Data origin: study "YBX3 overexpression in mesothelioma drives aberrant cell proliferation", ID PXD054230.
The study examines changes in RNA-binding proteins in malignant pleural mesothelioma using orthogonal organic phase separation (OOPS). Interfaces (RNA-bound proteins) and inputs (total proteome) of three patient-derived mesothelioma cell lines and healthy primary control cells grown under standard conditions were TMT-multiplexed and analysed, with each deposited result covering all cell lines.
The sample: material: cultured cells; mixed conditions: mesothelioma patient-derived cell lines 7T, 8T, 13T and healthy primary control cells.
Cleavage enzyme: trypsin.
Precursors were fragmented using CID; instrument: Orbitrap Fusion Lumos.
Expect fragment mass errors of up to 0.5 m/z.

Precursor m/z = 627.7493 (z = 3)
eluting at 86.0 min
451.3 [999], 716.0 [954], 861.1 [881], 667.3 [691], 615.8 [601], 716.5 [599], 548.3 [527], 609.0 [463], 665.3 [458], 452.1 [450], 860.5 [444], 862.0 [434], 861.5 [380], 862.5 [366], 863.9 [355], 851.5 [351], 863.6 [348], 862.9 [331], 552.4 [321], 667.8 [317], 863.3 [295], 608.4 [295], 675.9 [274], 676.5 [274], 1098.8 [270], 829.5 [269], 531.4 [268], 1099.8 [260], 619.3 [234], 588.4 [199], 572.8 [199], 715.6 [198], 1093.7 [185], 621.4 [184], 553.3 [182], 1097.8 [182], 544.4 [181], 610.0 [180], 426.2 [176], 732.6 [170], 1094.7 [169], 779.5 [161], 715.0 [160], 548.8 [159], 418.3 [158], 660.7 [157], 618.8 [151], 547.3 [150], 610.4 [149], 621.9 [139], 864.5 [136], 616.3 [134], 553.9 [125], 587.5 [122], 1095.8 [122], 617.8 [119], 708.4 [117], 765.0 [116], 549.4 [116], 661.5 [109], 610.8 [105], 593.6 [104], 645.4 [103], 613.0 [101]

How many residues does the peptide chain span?
The peptide is 8 residues long.

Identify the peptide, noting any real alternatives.
(tmtpro)-LEQLIK(tmtpro)PK(tmtpro) (prob. 85%)

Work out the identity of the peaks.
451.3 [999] [y1], 716.0 [954] [b7^2], 861.1 [881] [unassigned], 667.3 [691] [b6^2], 615.8 [601] [unassigned], 716.5 [599] [unassigned], 548.3 [527] [y2], 609.0 [463] [unassigned], 665.3 [458] [unassigned], 452.1 [450] [unassigned], 860.5 [444] [unassigned], 862.0 [434] [unassigned], 861.5 [380] [unassigned], 862.5 [366] [unassigned], 863.9 [355] [unassigned], 851.5 [351] [unassigned], 863.6 [348] [unassigned], 862.9 [331] [unassigned], 552.4 [321] [unassigned], 667.8 [317] [unassigned], 863.3 [295] [unassigned], 608.4 [295] [unassigned], 675.9 [274] [unassigned], 676.5 [274] [unassigned], 1098.8 [270] [unassigned], 829.5 [269] [unassigned], 531.4 [268] [unassigned], 1099.8 [260] [unassigned], 619.3 [234] [unassigned], 588.4 [199] [unassigned], 572.8 [199] [unassigned], 715.6 [198] [unassigned], 1093.7 [185] [y4], 621.4 [184] [unassigned], 553.3 [182] [unassigned], 1097.8 [182] [unassigned], 544.4 [181] [unassigned], 610.0 [180] [unassigned], 426.2 [176] [unassigned], 732.6 [170] [y7^2], 1094.7 [169] [unassigned], 779.5 [161] [unassigned], 715.0 [160] [unassigned], 548.8 [159] [unassigned], 418.3 [158] [b1], 660.7 [157] [unassigned], 618.8 [151] [unassigned], 547.3 [150] [b2 or y4^2], 610.4 [149] [unassigned], 621.9 [139] [prec-18^3], 864.5 [136] [unassigned], 616.3 [134] [unassigned], 553.9 [125] [unassigned], 587.5 [122] [unassigned], 1095.8 [122] [unassigned], 617.8 [119] [unassigned], 708.4 [117] [unassigned], 765.0 [116] [unassigned], 549.4 [116] [unassigned], 661.5 [109] [unassigned], 610.8 [105] [unassigned], 593.6 [104] [unassigned], 645.4 [103] [unassigned], 613.0 [101] [unassigned]

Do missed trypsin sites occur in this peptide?
Missed cleavages: none.

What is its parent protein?
Sacsin (SACS, Q9NZJ4), residues 3566 to 3573.